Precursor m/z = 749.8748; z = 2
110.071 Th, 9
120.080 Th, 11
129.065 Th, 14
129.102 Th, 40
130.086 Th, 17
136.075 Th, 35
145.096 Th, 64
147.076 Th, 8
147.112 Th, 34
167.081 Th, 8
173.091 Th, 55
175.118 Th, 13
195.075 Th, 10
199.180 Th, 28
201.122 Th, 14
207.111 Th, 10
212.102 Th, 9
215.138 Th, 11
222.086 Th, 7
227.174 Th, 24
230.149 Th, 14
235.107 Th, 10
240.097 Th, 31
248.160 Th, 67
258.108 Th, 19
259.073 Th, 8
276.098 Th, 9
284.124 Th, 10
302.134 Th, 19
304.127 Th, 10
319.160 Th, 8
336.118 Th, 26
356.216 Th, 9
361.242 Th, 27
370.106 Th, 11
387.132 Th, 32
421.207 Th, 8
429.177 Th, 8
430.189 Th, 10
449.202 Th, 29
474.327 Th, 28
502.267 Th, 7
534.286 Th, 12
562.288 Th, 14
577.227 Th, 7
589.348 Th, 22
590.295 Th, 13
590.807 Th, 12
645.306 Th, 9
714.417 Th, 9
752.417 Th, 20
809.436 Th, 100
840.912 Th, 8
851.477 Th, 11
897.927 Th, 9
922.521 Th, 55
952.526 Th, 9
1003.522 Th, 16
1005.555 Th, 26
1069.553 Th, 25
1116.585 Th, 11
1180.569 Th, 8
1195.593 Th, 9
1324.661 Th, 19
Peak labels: 129.102 y1-H2O, 130.086 y1-NH3, 136.075 immonium Y, 145.096 a2, 147.112 y1, 173.091 b2, 199.180 internal LI-CO, 215.138 internal IT, 227.174 internal LI, 230.149 y2-H2O, 240.097 internal EQ-H2O, 248.160 y2, 258.108 internal EQ, 276.098 internal QM(ox), 284.124 b3-H2O, 302.134 b3, 336.118 internal GYD, 361.242 y3, 430.189 b4, 449.202 internal LGYD, 474.327 y4, 577.227 b5, 589.348 y5, 752.417 y6, 809.436 y7, 922.521 y8, 1005.555 y9-CH4SO, 1069.553 y9
Putative IDs: {"TAEQM(ox)LGYDLITK": "confident"}
Modifications: oxidation on M5
Formula: C65H107N15O23S
Theoretical neutral mass: 1497.7385 Da
Intensity explained: 68%
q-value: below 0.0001
Measured neutral mass: 1497.735 Da
Order taken from the database: T1-A2

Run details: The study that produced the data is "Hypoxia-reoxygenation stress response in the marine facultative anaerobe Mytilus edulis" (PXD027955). The sample derives from Mytilus edulis. Experimental condition: material: digestive gland mitochondria; extract: phosphoprotein enrichment; treatment: hypoxia-reoxygenation (10 min anoxia, 15 min reoxygenation). The enzyme used for digestion was trypsin. Recorded on Q Exactive.